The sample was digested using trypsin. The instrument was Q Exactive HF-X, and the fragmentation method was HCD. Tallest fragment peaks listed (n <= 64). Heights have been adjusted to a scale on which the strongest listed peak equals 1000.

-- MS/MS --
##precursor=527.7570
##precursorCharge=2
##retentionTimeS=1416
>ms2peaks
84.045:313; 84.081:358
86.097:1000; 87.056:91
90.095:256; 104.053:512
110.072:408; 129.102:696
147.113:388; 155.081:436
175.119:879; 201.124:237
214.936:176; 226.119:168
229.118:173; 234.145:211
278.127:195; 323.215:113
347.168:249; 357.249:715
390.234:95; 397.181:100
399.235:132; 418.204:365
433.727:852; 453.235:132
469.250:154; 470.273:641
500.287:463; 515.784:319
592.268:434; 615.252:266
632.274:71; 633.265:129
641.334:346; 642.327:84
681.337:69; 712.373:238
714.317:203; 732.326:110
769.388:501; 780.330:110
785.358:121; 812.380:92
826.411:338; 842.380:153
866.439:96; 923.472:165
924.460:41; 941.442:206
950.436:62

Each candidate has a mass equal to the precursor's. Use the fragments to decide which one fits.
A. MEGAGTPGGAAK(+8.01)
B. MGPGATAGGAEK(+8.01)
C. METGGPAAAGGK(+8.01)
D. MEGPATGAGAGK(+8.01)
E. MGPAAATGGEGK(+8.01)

Option B, MGPGATAGGAEK(+8.01). Matched fragment ions of the b and y series: 1 for A, 7 for B, 1 for C, 1 for D and 5 for E.

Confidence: 99%
Fragment annotation:
433.727 → y10^2
104.053 → imm. M
769.388 → y9
641.334 → y7
84.045 → imm. E-H2O
712.373 → y8
226.119 → PGA internal
923.472 → y11
469.250 → y5
453.235 → y11-H2O^2
866.439 → y10